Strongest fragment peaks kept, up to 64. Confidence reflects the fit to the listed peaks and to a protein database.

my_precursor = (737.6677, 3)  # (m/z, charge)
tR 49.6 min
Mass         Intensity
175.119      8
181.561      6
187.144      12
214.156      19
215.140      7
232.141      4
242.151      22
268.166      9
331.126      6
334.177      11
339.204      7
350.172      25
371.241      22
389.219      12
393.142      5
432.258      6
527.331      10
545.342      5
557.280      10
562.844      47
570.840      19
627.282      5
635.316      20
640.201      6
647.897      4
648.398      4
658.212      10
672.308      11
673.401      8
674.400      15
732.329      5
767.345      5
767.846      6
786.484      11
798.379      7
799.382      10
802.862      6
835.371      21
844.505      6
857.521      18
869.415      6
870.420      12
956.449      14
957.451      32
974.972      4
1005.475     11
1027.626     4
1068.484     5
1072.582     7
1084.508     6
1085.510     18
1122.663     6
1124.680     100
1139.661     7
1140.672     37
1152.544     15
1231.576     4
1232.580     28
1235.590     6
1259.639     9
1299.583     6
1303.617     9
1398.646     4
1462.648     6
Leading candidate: ITNDYAAYM[Oxidation]FK[Acetyl]YDSTHGR
P(correct): 0.99
Calculated mass: 2209.9739 Da; Share of listed intensity explained: 18%; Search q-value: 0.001; From protein: Glyceraldehyde-3-phosphate dehydrogenase 3 (TDH3, P00359); Protein positions: 36-53; Measured neutral mass: 2209.981 Da; Order taken from the database: I1-T2, N3-Y5, S14-H16
Marked peaks: 835.371 = y7; 1152.544 = y9; 187.144 = a2; 1005.475 = y8; 672.308 = y6; 557.280 = y5; 175.119 = y1; 215.140 = b2; 1299.583 = y10; 767.846 = y12++ isotope; 802.862 = y13++; 1235.590 = y10-CH4SO; 1462.648 = y11; 767.345 = y12++; 732.329 = b7-NH3; 1398.646 = y11-CH4SO; 232.141 = y2

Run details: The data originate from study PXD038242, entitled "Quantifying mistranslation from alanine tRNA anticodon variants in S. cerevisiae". In terms of species, the sample is from Saccharomyces cerevisiae. The peptides result from digestion with trypsin. Spectra were acquired by HCD fragmentation; the instrument was Orbitrap Eclipse.